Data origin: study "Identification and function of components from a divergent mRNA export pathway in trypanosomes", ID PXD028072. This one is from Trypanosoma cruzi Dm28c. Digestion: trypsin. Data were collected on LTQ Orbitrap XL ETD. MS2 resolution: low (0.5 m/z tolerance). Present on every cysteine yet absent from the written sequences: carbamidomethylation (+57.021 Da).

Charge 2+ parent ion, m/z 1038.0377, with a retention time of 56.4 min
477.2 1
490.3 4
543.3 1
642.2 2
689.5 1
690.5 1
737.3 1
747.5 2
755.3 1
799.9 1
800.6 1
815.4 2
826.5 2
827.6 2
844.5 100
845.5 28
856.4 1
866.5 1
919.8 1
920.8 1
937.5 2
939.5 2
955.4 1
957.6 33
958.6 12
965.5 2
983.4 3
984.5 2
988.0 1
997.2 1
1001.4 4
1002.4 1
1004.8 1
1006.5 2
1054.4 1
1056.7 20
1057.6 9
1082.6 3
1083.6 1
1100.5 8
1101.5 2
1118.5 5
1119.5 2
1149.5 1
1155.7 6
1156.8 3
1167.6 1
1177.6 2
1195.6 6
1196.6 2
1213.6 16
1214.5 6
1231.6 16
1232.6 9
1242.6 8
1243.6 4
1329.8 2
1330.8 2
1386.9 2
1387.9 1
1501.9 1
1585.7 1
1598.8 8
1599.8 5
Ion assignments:
  844.5 y8
  957.6 y9
  845.5 y8 13C
  1056.7 y10
  1231.6 b12
  1213.6 b12-H2O
  958.6 y9 13C
  1057.6 y10 13C
  1232.6 b12 13C
  1598.8 y16
  1242.6 y12
  1100.5 b11-H2O
  1214.5 b12-H2O 13C
  1155.7 y11
  1599.8 y16 13C
  1118.5 b11
  1001.4 b10-H2O
  1243.6 y12 13C
  490.3 y4
  1156.8 y11 13C
  939.5 y9-H2O
  747.5 y7
  1386.9 y14
  1119.5 b11 13C
  1101.5 b11-H2O 13C
  1002.4 b10-H2O 13C
  1387.9 y14 13C
Potential peptides:
1. VEM[Oxidation]TPDGSSVVLPGSITITR (confidence 99%)
Elemental formula: C88H151N23O32S | Theoretical neutral mass: 2074.0616 Da | Precursor mass error: -0.4 ppm | Cleavages seen: 9 of 19 | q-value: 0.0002 | From protein: Flagellar attachment zone protein 1 conserved domain-containing protein (TCDM_05004, V5AZQ0) | Position in protein: 11-30 | Neutral mass: 2074.061 Da | Residues the ladder does not order: V1-T4, P5-D6, G7-S8, G14-I16, T17-R20